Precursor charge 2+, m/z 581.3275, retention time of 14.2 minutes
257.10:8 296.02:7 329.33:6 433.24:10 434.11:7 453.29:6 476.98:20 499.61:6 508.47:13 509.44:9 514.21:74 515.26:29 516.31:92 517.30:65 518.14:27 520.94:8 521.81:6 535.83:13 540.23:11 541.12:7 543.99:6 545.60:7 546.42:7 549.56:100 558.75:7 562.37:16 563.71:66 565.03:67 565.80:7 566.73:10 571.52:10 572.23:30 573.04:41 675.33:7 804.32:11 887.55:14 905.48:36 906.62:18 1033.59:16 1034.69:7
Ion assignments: 433.24 = y4+, 675.33 = y6+ +EL, 804.32 = y7+ +E, 905.48 = y8+ +T, 453.29 = y8++, 1033.59 = y9+ +K, 887.55 = b8+, 329.33 = y6-H2O++, 508.47 = b9++ or y9-H2O++, 572.23 = precursor-H2O++, 906.62 = y8+ 13C, 1034.69 = y9+ 13C
Sequence: KKTEELTGQK
Confidence: firm
Modified residues: none
Calculated monoisotopic mass: 1160.6401 Da
Protein's organism: Thermaerobacillus caldiproteolyticus
Precursor neutral mass: 1160.640 Da

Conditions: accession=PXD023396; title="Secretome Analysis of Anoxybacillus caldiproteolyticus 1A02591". Origin (species): Thermaerobacillus caldiproteolyticus. Protease for the digest: trypsin. The measurements used LTQ Orbitrap Elite as the mass spectrometer and CID for fragmentation. Expect fragment mass errors of up to 0.5 m/z.